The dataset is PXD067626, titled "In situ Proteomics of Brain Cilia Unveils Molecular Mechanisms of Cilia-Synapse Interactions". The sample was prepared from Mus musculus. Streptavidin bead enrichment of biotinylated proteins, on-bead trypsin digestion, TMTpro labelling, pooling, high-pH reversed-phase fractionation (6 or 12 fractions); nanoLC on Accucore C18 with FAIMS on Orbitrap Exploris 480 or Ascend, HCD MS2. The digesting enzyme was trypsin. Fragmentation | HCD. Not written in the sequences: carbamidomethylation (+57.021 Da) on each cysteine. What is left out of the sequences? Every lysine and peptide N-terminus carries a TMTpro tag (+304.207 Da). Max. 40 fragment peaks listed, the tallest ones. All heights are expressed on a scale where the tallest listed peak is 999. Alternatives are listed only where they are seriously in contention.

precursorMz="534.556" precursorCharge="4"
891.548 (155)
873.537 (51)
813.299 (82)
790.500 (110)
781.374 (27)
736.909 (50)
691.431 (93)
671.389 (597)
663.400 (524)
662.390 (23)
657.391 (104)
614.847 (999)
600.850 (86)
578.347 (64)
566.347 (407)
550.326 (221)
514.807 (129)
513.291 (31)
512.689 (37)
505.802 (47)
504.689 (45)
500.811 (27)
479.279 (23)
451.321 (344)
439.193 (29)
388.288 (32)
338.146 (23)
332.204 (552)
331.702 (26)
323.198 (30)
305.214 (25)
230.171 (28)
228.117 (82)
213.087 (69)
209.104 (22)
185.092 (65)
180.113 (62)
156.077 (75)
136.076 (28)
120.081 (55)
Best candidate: SSVLVTHAELMPDK, very high
Elemental formula: C82[13C]14H161N19[15N]4O28S
Calculated monoisotopic mass: 2134.1953 Da
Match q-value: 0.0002
From protein: DmX-like protein 2 (Dmxl2, Q8BPN8)
Species: Mus musculus
Measured neutral mass: 2134.195 Da
Order not fixed by the main ion series: S1-S2
Assigned peaks: 185.092 -> int(PD-CO) | 209.104 -> int(HA) | 213.087 -> int(PD) | 305.214 -> tag ion | 323.198 -> y3-H2O 2+ | 332.204 -> y3 2+ | 338.146 -> int(HAE) | 439.193 -> int(THAE) | 451.321 -> y1 | 479.279 -> b2 | 505.802 -> b7-H2O 2+ | 514.807 -> b7 2+ | 550.326 -> b8 2+ | 566.347 -> y2 | 578.347 -> b3 | 614.847 -> b9 2+ | 662.390 -> b10-H2O 2+ | 663.400 -> y3 | 671.389 -> b10 2+ | 691.431 -> b4 | 736.909 -> b11 2+ | 790.500 -> b5 | 873.537 -> b6-H2O | 891.548 -> b6